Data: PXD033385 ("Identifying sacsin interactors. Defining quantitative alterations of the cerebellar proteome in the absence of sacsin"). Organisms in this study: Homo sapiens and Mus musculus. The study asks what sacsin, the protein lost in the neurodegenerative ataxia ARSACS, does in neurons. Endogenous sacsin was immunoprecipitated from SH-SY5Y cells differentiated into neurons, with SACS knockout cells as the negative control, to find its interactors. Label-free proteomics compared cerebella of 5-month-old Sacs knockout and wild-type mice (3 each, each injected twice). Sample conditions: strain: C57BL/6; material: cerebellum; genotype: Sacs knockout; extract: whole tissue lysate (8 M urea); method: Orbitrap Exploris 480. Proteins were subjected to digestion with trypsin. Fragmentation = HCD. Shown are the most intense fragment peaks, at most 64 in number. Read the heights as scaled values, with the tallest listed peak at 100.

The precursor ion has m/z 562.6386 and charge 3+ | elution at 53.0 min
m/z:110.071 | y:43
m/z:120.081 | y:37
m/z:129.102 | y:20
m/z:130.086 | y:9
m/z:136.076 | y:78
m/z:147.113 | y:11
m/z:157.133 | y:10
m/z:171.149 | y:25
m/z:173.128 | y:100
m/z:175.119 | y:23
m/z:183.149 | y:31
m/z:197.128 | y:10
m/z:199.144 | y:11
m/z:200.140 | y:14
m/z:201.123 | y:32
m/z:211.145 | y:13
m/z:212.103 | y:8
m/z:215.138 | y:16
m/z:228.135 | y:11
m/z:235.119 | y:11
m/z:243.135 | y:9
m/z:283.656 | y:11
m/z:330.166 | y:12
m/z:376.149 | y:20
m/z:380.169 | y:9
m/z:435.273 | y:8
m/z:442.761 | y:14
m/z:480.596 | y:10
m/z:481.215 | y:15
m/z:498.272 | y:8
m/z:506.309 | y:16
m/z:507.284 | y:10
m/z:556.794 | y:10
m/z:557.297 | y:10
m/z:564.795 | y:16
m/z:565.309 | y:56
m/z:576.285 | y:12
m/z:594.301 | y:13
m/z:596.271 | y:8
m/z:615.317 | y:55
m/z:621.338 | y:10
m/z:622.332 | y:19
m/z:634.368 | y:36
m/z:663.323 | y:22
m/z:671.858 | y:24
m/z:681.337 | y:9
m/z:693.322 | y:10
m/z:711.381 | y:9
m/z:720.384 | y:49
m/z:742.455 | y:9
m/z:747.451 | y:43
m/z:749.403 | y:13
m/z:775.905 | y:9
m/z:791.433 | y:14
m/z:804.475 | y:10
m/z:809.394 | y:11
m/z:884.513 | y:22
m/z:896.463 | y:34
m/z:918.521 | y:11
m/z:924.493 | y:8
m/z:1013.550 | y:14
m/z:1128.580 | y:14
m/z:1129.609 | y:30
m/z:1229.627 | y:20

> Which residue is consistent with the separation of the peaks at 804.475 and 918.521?
For a gap of 114.046, the match is asparagine (N), with residue mass 114.043.

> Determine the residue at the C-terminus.
K = lysine.

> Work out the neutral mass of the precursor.
1684.894 Da, obtained as 3 × (m/z − 1.00728).

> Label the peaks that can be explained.
ion	m/z
y1-H2O	129.102
y1-NH3	130.086
y1	147.113
a2	173.128
y3-NH3++	200.140
b2	201.123
b3	330.166
y10-NH3++	556.794
b5	557.297
y10++	565.309
y11++	622.332
y14-NH3++	791.433
y7	804.475
y8	918.521
y10	1129.609

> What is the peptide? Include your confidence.
SLELNPNNCTALLRK
Estimated probability: 99%
Runners-up: none found

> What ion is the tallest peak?
At m/z 173.128 the ion is a2, which denotes the first 2 residues (SL), charge 1+, minus CO.

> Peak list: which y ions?
y1, y7, y8, y10 and y11.